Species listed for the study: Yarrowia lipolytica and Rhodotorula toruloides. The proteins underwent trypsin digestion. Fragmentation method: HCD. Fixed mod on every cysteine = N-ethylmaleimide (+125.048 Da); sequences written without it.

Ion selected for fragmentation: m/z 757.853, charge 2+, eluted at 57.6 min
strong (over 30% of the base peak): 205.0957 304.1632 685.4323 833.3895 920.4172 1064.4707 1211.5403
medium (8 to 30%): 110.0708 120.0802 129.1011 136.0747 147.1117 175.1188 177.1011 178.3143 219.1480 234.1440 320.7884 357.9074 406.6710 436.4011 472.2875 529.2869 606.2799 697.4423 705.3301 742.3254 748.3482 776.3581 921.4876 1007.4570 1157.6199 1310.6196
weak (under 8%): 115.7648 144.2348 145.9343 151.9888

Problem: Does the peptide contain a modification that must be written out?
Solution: Modifications to report: none.

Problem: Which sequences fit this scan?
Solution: GFVFGSSGAGNNWSK
Assignment confidence: high
Other contenders: none in contention

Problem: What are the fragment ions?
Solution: F immonium 120.08; y1-H2O 129.10; y1 147.11; a2 177.10; b2 205.10; y2 234.14; b3 304.16; y12^2 606.28; y6 705.33; y7 776.36; y8 833.39; y9 920.42; y10 1007.46; y11 1064.47; y12 1211.54; y13 1310.62

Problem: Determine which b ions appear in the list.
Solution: b2 and b3.

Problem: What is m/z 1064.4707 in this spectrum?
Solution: The ion y11 gives the peak at m/z 1064.4707; it corresponds to the last 11 residues (GSSGAGNNWSK), charge 1+.